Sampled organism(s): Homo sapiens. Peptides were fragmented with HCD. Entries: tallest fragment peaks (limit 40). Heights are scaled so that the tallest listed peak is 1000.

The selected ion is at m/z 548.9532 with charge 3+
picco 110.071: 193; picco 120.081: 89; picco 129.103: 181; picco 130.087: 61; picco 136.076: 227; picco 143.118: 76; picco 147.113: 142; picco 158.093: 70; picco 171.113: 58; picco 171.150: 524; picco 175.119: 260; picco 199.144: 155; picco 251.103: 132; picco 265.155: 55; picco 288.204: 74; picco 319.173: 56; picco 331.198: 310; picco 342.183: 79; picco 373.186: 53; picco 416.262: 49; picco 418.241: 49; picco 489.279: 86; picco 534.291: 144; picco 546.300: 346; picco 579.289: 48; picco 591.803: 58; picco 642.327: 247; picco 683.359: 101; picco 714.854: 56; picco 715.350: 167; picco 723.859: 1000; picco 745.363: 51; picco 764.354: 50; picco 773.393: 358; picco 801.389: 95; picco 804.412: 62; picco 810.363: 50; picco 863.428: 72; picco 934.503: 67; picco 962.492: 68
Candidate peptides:
1. VVYTDREVHGAVGSR (0.99)
Formula: C70H113N23O23; Calculated mass: 1643.8380 Da; Cleavages seen: 12 of 14; Protein: Myelin protein P0 (MPZ, P25189); Position in protein: 31-45; Organism: Homo sapiens; Precursor neutral mass: 1643.838 Da
Fragment assignments: 110.071 [immonium H] | 136.076 [immonium Y] | 143.118 [internal AV-28] | 158.093 [y(1)-17] | 171.113 [internal AV] | 171.150 [a(2)] | 175.119 [y(1)] | 199.144 [b(2)] | 319.173 [y(3)] | 342.183 [y(7)^2] | 373.186 [internal TDR] | 418.241 [y(4)] | 489.279 [y(5)] | 534.291 [y(10)^2] | 546.300 [y(6)] | 591.803 [y(11)^2] | 642.327 [y(12)^2] | 683.359 [y(7)] | 714.854 [y(13)-18^2] | 715.350 [y(13)-17^2] | 723.859 [y(13)^2] | 773.393 [y(14)^2] | 863.428 [b(7)] | 934.503 [a(8)] | 962.492 [b(8)]